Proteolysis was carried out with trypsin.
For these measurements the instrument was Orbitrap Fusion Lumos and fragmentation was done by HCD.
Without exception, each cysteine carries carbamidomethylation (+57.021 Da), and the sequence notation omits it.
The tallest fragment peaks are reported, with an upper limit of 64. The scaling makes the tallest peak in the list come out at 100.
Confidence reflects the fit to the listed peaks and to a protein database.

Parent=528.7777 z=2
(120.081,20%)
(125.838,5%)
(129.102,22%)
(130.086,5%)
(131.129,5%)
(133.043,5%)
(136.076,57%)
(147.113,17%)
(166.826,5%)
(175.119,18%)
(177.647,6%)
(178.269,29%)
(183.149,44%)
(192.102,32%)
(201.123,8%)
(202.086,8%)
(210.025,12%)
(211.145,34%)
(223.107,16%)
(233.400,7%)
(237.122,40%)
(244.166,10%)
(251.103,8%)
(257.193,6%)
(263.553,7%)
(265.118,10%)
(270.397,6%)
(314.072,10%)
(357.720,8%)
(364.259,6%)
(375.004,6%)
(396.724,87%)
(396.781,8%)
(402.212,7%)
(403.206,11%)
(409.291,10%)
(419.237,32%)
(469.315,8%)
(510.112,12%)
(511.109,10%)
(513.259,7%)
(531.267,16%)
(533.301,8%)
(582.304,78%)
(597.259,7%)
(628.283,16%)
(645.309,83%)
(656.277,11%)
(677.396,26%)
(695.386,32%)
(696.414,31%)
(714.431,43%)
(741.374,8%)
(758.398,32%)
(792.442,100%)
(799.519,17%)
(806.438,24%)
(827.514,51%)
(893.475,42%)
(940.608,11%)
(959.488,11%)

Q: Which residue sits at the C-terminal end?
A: R, arginine.

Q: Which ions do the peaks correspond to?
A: 175.119: y1 +R, 419.237: y3 +PF, 582.304: y4 +Y, 695.386: y5 +L, 792.442: y6 +P, 396.724: y6++, 265.118: b2 +YT, 402.212: y3-NH3, 237.122: a2, 120.081: imm. F, 136.076: imm. Y

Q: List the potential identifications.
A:
  YTPLYPFR [0.99]
Looks chimeric with: LRPLFSLLNQNNR (3+, m/z 528.97): 403.206: y3, 531.267: y4, 645.309: y5, 714.431: b6, 827.514: b7